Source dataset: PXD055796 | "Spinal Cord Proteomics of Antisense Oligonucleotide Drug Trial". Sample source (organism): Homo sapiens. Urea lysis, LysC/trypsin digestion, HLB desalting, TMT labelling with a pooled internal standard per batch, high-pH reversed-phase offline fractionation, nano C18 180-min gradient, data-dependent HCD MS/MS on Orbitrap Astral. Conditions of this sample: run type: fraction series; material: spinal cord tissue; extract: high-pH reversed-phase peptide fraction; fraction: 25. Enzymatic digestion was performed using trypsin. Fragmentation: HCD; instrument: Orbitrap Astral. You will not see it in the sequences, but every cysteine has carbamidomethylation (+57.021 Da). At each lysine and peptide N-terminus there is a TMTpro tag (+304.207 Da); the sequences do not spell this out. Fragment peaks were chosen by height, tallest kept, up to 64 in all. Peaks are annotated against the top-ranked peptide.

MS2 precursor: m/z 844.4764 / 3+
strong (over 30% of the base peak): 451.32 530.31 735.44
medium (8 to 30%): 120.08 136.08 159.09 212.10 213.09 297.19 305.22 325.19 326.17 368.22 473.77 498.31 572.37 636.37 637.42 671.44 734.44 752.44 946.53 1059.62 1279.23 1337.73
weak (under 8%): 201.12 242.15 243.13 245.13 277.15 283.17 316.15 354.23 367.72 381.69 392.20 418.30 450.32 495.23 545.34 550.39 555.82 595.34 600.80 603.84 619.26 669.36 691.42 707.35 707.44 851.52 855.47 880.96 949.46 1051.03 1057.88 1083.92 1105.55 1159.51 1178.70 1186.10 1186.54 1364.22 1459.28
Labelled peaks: 120.08 = immonium F | 201.12 = internal-TV | 212.10 = internal-PN | 243.13 = internal-LE | 245.13 = internal-ML | 305.22 = intact tag | 316.15 = internal-TVD | 325.19 = internal-PNL | 367.72 = y4-H2O++ | 418.30 = b1+ | 451.32 = y1+ | 550.39 = y2+ | 572.37 = b3-CH4SO+ | 636.37 = b3+ | 637.42 = y3+ | 671.44 = b4-CH4SO+ | 707.44 = a4+ | 734.44 = y4-H2O+ | 735.44 = b4+ | 752.44 = y4+ | 851.52 = y5+ | 946.53 = b6+ | 1059.62 = b7+ | 1337.73 = b9+
Proposed sequence: LM[Oxidation]AVPNLFMLETVDSVK (99%)
Formula: C102[13C]14H193N21[15N]4O32S2 | Theoretical neutral mass: 2530.4036 Da | Mass error: +1.5 ppm | Backbone bonds with an ion: 11 of 16 | Species: Homo sapiens | Observed mass: 2530.407 Da